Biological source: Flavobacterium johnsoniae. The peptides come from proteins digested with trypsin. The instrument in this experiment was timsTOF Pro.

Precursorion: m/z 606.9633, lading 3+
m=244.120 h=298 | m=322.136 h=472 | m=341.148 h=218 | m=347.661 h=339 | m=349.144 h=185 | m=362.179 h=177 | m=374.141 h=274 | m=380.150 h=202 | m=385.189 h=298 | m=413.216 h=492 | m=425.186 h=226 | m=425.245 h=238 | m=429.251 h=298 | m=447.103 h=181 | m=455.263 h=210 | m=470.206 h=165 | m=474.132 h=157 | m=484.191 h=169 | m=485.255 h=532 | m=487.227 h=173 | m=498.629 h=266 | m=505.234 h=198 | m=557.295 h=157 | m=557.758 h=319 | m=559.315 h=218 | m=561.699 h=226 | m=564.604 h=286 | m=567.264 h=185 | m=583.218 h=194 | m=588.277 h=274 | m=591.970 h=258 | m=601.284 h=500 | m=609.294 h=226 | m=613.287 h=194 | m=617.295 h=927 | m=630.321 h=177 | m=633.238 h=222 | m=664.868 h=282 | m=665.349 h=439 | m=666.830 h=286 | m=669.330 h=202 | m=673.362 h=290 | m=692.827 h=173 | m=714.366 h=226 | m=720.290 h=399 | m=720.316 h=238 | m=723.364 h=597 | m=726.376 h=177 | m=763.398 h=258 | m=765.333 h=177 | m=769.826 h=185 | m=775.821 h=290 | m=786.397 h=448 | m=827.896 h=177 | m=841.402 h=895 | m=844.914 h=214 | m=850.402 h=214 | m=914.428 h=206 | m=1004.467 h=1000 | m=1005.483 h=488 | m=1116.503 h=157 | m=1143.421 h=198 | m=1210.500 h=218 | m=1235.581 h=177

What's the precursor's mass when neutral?
Applying (m/z − 1.00728) × 3 yields 1817.868 Da.

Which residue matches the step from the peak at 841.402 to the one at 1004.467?
The residue mass of tyrosine (Y) is 163.063, which matches the gap of 163.065.

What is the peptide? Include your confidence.
MNQIVTQYDLEAHEK - 99%

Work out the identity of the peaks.
  413.22 y3 +HEK
  613.29 y5 +EA
  726.38 y6 +L
  841.40 y7 +D
  1004.47 y8 +Y
  617.30 y10^2+ +TQ
  666.83 y11^2+ +V
  723.36 y12^2+ +I
  487.23 b4
  557.76 y9-H2O^2+
  714.37 y12-H2O^2+
  470.21 b4-NH3
  669.33 b6-H2O
  827.90 b14-H2O^2+
  601.28 precursor-NH3^3+
  455.26 int NQIV

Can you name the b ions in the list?
b4.